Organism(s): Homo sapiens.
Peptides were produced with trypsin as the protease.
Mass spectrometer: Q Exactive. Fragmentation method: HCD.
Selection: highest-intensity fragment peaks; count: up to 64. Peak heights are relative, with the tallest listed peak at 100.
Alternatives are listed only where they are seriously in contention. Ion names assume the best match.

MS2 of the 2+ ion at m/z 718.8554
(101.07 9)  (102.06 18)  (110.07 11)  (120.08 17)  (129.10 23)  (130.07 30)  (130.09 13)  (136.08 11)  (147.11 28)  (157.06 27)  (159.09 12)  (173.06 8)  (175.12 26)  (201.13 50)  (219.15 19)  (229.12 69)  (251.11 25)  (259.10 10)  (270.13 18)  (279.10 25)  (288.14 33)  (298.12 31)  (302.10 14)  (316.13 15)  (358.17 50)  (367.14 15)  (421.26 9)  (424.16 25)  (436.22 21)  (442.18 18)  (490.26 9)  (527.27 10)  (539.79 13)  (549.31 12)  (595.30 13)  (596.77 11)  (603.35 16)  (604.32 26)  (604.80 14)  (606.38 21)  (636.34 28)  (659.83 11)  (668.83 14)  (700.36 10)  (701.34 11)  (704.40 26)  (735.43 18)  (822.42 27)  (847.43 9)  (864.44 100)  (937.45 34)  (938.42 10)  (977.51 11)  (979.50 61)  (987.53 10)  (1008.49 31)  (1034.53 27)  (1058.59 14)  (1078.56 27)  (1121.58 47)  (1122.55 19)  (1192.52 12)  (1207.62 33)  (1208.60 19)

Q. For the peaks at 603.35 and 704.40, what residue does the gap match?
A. Here the gap is 101.05, a match for threonine (T) with its residue mass of 101.05.

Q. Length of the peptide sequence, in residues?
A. 12 residues.

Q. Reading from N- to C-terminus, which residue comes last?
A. It is lysine (K).

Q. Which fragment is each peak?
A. 147.11 = y_1, 603.35 = y_5, 704.40 = y_6, 864.44 = y_7, 977.51 = y_8, 1034.53 = y_9, 1121.58 = y_10, 316.13 = b_2, 129.10 = y_1-H2O, 130.09 = y_1-NH3, 298.12 = b_2-H2O, 442.18 = b_4-H2O, 102.06 = a_1, 288.14 = a_2, 101.07 = Imm-Q, 159.09 = Imm-W

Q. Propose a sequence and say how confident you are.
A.
  EWSGIC[Carbamidomethyl]TTQQVK | confident, 99%

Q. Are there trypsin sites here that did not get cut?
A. No missed sites.

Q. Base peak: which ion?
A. The peak at m/z 864.44 belongs to y_7, i.e. the last 7 residues (CTTQQVK), charge 1+.